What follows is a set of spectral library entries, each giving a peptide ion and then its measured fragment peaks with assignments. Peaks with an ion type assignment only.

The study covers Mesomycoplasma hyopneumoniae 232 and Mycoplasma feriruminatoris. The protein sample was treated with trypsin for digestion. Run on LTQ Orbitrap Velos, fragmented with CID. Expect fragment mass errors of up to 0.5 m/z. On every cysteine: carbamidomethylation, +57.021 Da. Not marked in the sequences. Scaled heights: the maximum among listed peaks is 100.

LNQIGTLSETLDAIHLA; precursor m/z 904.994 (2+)
340.2	15 "y3"
356.3	17 "b3"
469.5	7 "b4"
524.4	7 "y5"
639.4	20 "y6"
722.4	14 "b7-H2O"
723.5	19 "b7-NH3"
740.6	8 "b7"
752.6	15 "y7"
782.7	9 "y15-H2O²⁺"
791.6	9 "y15²⁺"
804.0	15 "b15²⁺"
853.5	37 "y8"
854.6	8 "y8 iso1"
860.6	21 "b16²⁺"
982.6	26 "y9"
983.7	10 "y9 iso1"
1069.6	100 "y10"
1070.7	29 "y10 iso1"
1182.8	32 "y11"
1183.8	9 "y11 iso1"
1283.8	18 "y12"
1285.8	8 "b12"
1322.8	11 "y13-H2O"
1340.8	69 "y13"
1341.8	30 "y13 iso1"
1453.9	23 "y14"
1454.9	9 "y14 iso1"
1470.0	16 "b14"
1470.9	11 "b14 iso1"
Certainty: 0.99